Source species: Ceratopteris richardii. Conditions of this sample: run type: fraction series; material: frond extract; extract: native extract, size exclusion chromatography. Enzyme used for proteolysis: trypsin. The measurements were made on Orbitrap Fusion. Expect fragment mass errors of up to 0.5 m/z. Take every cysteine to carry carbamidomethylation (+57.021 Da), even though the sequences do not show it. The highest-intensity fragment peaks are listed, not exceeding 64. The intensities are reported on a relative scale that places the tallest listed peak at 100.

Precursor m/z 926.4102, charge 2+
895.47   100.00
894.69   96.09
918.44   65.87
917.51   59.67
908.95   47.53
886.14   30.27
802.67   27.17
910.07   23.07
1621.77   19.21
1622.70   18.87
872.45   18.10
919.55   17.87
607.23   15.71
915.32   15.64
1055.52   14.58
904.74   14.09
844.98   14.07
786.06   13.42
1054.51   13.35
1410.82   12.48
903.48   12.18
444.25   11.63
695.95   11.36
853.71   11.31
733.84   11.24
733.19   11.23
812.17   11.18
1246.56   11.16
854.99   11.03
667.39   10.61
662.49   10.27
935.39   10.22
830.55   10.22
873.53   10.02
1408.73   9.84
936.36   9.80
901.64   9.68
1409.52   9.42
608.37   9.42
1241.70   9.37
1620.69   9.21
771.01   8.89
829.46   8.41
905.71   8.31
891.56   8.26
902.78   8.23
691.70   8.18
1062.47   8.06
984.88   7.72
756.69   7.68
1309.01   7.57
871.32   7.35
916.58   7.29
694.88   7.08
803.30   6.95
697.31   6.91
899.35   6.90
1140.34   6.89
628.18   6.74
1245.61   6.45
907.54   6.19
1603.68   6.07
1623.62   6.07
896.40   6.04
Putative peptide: FTSEM[Oxidation]WHPNVYPDGR
Confidence: strong, 90%
Mods: oxidation on M5
Error: +0.7 ppm
Fragment matches: 444.25: y4, 607.23: y5, 1054.51: y9, 935.39: b7, 1245.61: b10, 1408.73: b11, 1620.69: b13, 803.30: y7-NH3, 899.35: y8-H2O